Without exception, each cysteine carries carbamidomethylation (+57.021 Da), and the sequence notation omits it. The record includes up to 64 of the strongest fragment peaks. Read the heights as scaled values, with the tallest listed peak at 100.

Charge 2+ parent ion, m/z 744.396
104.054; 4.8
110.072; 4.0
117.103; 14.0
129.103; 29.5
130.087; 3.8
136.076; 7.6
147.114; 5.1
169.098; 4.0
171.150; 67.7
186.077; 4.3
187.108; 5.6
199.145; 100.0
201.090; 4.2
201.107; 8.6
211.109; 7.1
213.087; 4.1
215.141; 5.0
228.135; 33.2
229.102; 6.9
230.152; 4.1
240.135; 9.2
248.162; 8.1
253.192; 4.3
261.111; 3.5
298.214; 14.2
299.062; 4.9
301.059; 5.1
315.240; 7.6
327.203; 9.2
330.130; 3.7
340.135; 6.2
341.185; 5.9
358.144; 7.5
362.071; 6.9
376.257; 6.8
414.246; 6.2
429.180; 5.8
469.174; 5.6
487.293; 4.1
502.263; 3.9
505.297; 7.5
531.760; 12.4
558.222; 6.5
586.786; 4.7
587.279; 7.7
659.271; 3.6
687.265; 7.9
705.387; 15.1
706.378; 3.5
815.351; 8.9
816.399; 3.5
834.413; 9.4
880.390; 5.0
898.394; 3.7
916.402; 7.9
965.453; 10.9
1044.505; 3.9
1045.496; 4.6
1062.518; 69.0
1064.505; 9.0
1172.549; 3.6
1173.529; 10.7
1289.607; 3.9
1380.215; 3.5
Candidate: VVVQPMEAEEKTK
P(correct): 99%
Modified residues: none
Theoretical neutral mass: 1486.7701 Da
Bond coverage: 10 of 12
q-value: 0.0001
Protein's organism: Kuenenia stuttgartiensis
Observed mass: 1486.777 Da
Peak annotations: 199.15: b2; 1062.52: y9; 171.15: a2; 228.14: VQ internal; 129.10: y1-H2O; 705.39: y6; 298.21: b3; 531.76: y9++; 965.45: y8; 1173.53: y10-NH3; 834.41: y7; 327.20: VVQ internal; 201.11: PM-CO internal; 248.16: y2; 687.27: PMEAEE internal; 587.28: y10-NH3++; 358.14: PME internal; 505.30: y4; 229.10: PM internal; 376.26: y3; 558.22: PMEAE internal; 340.14: PME-H2O internal; 429.18: PMEA internal; 147.11: y1; 104.05: immonium M; 586.79: y10-H2O++; 1045.50: y9-NH3; 201.09: EA internal; 230.15: y2-H2O; 487.29: y4-H2O; 1044.51: y9-H2O; 130.09: y1-NH3; 330.13: EAE internal; 1172.55: y10-H2O; 816.40: y7-H2O

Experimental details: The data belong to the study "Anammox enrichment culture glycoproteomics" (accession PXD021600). The study's record names Candidatus Kuenenia stuttgartensis and Candidatus Brocadia sapporoensis. Recorded for this sample: material: enrichment culture biomass. Proteins were digested with trypsin. Instrument: Q Exactive; fragmentation: HCD.